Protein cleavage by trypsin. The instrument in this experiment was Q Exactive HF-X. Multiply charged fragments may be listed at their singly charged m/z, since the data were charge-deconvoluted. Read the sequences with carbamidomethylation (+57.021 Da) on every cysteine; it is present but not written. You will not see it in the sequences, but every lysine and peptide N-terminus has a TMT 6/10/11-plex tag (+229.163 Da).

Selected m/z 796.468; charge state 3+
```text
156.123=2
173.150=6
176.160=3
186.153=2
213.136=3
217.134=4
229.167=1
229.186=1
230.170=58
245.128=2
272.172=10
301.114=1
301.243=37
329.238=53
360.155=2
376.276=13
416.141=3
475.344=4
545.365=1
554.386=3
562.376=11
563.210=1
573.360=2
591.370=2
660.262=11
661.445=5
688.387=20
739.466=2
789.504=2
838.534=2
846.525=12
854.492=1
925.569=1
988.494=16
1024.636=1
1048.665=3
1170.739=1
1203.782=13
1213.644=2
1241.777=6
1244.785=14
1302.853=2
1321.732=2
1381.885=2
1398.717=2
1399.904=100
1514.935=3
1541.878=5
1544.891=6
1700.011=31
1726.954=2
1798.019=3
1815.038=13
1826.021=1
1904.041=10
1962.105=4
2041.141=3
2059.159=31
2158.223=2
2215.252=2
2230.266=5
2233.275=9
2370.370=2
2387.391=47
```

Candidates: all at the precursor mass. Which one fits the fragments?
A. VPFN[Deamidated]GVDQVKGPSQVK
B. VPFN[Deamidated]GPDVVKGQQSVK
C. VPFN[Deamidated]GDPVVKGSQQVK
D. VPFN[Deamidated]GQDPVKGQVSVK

VPFN[Deamidated]GQDPVKGQVSVK, candidate D. Ion types: b and y; matched: 9 for A, 11 for B, 9 for C and 21 for D.

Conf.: 99%
Marked peaks:
m/z 217.134: internal-PF-CO
m/z 230.170: cleaved tag
m/z 245.128: internal-PF
m/z 301.114: internal-N[Deamidated]GQ
m/z 301.243: a1
m/z 329.238: b1
m/z 360.155: internal-PFN[Deamidated]
m/z 376.276: y1
m/z 416.141: internal-N[Deamidated]GQD
m/z 475.344: y2
m/z 545.365: a3
m/z 554.386: internal-PVK
m/z 562.376: y3
m/z 573.360: b3
m/z 660.262: internal-PFN[Deamidated]GQD
m/z 661.445: y4
m/z 688.387: b4
m/z 739.466: internal-PVKGQ
m/z 789.504: y5
m/z 838.534: internal-PVKGQV
m/z 846.525: y6
m/z 988.494: b7
m/z 1203.782: y7
m/z 1302.853: y8
m/z 1381.885: y9-H2O
m/z 1399.904: y9
m/z 1514.935: y10
m/z 1541.878: b10
m/z 1700.011: y12
m/z 1726.954: b12
m/z 1798.019: y13-NH3
m/z 1815.038: y13
m/z 1826.021: b13
m/z 1962.105: y14
m/z 2041.141: y15-H2O
m/z 2059.159: y15
m/z 2387.391: precursor